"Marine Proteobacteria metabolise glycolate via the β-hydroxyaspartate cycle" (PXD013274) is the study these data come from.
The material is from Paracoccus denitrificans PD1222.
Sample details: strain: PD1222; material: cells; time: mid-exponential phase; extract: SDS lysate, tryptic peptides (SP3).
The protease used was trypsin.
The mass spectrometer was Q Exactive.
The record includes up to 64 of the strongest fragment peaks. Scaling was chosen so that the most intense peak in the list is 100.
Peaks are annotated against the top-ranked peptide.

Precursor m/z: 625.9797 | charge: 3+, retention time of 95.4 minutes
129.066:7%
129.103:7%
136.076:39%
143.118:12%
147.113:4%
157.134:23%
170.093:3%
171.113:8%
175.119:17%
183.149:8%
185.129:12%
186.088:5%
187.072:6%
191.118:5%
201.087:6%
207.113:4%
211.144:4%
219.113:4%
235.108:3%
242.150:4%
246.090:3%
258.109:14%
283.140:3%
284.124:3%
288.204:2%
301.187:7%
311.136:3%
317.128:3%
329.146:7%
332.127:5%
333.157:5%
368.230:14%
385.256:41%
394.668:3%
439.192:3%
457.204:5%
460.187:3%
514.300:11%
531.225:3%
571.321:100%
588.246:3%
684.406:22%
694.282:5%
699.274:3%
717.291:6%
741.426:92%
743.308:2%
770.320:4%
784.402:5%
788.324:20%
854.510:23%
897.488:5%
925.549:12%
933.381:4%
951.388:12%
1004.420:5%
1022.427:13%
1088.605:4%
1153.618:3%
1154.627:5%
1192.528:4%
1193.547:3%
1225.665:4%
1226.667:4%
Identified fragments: 571.321 [y5], 741.426 [y7], 385.256 [y3], 136.076 [imm. Y], 157.134 [int AL-CO], 854.510 [y8], 684.406 [y6], 788.324 [b9], 175.119 [y1], 368.230 [y3-NH3], 258.109 [b3], 1022.427 [b11], 925.549 [y9], 143.118 [int LG-CO], 951.388 [b10], 185.129 [int AL], 514.300 [y4], 171.113 [int LG], 183.149 [int PL-CO], 129.066 [b2], 329.146 [b4], 717.291 [b8], 187.072 [int GE], 201.087 [int EA], 332.127 [int AME], 1004.420 [b11-H2O], 457.204 [b6], 211.144 [int PL], 242.150 [int ALG], 1192.528 [b13], 1088.605 [y10], 933.381 [b10-H2O], 207.113 [int AY-CO], 770.320 [b9-H2O], 588.246 [b7], 235.108 [int AY], 284.124 [int GEP], 439.192 [b6-H2O], 311.136 [b4-H2O], 699.274 [b8-H2O], 288.204 [y2]
Candidate: AGEAGAMEAYALGLGEPLR 99%
Modifications: none | Elemental formula: C81H130N22O27S | Monoisotopic mass: 1874.9196 Da | Precursor mass error: -1.3 ppm | Intensity explained: 87% | Cleavages seen: 16 of 18 | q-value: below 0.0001 | Source protein: GTPase Der (der, A1B4S0) | Position in protein: 125-143 | Measured neutral mass: 1874.917 Da